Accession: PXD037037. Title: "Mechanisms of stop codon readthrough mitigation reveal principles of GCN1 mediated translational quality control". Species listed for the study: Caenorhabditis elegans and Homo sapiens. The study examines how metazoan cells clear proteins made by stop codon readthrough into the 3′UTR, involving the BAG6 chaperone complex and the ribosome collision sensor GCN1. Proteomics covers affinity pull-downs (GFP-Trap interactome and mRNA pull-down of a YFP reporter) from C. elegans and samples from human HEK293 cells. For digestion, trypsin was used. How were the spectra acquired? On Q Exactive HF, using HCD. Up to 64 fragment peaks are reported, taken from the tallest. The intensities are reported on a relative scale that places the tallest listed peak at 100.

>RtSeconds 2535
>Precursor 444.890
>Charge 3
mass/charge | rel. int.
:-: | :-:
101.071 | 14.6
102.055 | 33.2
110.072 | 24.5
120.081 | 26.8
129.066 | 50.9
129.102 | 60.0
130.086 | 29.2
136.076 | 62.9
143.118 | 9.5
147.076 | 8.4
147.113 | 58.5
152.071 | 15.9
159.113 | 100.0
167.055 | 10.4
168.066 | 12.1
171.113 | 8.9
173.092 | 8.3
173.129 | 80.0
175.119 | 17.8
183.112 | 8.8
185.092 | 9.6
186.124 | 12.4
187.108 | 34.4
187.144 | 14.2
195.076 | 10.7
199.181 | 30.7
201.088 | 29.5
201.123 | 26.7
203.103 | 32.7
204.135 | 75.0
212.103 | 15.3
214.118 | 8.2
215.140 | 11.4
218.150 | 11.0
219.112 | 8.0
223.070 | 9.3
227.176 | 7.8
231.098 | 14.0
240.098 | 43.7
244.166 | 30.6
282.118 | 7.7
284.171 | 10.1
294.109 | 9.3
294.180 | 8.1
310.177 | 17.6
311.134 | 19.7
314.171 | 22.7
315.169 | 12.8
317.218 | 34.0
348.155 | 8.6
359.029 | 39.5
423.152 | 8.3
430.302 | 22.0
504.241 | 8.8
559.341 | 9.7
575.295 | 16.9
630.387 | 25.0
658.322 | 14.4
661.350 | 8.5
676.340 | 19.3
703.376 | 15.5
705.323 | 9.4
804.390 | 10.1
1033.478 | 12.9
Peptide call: VSIDNQTGSHFK
Probability: 0.99
Next best: nothing close
Modified residues: none
Formula: C57H89N17O20
Explained intensity: 30%
Bond coverage: 7 of 11
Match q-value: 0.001
From protein: Up-regulated in Daf-2 domain-containing protein (pud-1.2, G5EET8)
Taxon: Caenorhabditis elegans
Order taken from the database: V1-S2, D4-N5, G8-H10
Labelled peaks: 147.113 is y1 | 294.180 is y2 | 575.295 is y5 | 676.340 is y6 | 804.390 is y7 | 1033.478 is y9 | 187.108 is b2 | 129.102 is y1-18 | 130.086 is y1-17 | 658.322 is y6-18 | 159.113 is a2 | 282.118 is int(GSH) | 101.071 is immonium Q | 110.072 is immonium H | 120.081 is immonium F